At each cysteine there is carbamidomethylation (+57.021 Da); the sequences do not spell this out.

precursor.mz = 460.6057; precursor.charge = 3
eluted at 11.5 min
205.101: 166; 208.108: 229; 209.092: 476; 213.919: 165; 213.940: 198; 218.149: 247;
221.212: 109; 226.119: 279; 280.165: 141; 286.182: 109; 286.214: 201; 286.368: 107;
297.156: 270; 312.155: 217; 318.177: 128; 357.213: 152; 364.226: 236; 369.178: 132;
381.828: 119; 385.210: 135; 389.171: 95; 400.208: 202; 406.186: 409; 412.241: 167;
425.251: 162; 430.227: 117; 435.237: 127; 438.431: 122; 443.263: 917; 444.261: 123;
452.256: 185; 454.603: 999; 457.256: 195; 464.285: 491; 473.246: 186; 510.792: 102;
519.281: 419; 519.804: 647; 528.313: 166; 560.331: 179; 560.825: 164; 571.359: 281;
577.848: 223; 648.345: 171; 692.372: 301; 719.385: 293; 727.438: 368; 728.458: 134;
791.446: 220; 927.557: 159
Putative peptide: QPVQK(lac)GVKPQAK
Conf.: 0.75
Precursor neutral mass: 1378.795 Da
Matched peaks:
| m/z | ion |
|---|---|
| 208.108 | b2-H2O |
| 209.092 | b2-NH3 |
| 218.149 | y2 |
| 226.119 | b2 |
| 286.182 | y5²⁺ |
| 297.156 | internal PQA |
| 318.177 | b5-H2O²⁺ |
| 357.213 | internal K(lac)GV |
| 364.226 | y7²⁺ |
| 425.251 | y4-H2O |
| 435.237 | b4-H2O |
| 443.263 | y4 |
| 454.603 | parent-H2O³⁺ |
| 464.285 | y8²⁺ |
| 519.804 | y9-NH3²⁺ |
| 528.313 | y9²⁺ |
| 571.359 | y5 |
| 577.848 | y10²⁺ |
| 692.372 | b6-H2O |
| 727.438 | y7 |
| 791.446 | b7-H2O |
| 927.557 | y8 |

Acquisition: Species of origin: Homo sapiens. Experimental condition: strain: HepG2; material: cells; health: hepatoblastoma; genotype: SIRT1 knockout; extract: lysine lactylation peptide enrichment (pan anti-Kla). Proteins were cut into peptides with trypsin. Measured on Q Exactive HF (HCD).